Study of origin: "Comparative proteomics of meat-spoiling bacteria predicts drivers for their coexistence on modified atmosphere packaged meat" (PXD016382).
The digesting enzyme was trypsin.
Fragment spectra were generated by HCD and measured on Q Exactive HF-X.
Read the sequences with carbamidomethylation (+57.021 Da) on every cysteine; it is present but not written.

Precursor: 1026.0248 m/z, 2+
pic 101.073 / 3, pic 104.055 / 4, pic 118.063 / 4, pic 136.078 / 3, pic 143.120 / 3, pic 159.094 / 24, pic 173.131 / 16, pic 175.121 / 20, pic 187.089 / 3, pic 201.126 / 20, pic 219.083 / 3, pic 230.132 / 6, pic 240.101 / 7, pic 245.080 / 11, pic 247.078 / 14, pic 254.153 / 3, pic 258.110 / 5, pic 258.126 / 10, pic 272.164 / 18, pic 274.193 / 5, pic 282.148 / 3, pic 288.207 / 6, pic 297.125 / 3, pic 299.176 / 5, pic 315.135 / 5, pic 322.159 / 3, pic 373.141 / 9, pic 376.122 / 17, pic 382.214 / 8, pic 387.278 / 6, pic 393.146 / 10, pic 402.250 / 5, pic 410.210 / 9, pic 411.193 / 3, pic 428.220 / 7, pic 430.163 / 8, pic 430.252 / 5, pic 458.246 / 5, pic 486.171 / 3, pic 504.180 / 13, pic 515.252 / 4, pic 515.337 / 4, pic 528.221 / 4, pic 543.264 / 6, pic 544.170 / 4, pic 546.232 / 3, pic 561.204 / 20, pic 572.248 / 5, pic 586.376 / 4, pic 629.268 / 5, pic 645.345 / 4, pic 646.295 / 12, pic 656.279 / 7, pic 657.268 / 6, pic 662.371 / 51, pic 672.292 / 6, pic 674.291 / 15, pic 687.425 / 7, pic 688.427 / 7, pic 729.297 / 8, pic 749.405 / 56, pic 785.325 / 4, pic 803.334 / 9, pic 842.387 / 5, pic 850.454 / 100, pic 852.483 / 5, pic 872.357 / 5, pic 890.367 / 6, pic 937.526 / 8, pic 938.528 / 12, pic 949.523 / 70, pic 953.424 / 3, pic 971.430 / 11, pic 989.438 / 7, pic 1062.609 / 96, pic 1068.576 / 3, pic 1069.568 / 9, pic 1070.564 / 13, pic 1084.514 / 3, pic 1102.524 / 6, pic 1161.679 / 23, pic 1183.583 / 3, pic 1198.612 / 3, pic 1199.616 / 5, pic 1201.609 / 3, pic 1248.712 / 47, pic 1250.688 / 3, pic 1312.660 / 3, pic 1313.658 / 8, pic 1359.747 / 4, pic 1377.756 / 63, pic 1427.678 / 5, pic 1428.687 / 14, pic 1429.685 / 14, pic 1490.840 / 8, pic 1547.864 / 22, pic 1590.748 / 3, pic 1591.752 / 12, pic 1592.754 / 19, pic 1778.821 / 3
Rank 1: MDEQGIESVLVTSPYNLR - 0.99
Bonds covered: 15 of 17
Fragment annotation:
175.121: y1
288.207: y2
402.250: y3
662.371: y5
749.405: y6
850.454: y7
949.523: y8
1062.609: y9
1161.679: y10
1248.712: y11
1377.756: y12
1490.840: y13
1547.864: y14
247.078: b2
376.122: b3
504.180: b4
561.204: b5
674.291: b6
803.334: b7
890.367: b8
989.438: b9
1102.524: b10
645.345: y5-NH3
1359.747: y12-H2O
486.171: b4-H2O
656.279: b6-H2O
657.268: b6-NH3
785.325: b7-H2O
872.357: b8-H2O
971.430: b9-H2O
1084.514: b10-H2O
1183.583: b11-H2O
219.083: a2
646.295: a6
173.131: int VT-CO
201.126: int VT
240.101: int EQ-H2O
245.080: int DE
258.110: int EQ
297.125: int EQG-H2O
299.176: int QGI
315.135: int EQG
373.141: int DEQ
428.220: int EQGI
430.163: int DEQG
101.073: immonium Q
104.055: immonium M
136.078: immonium Y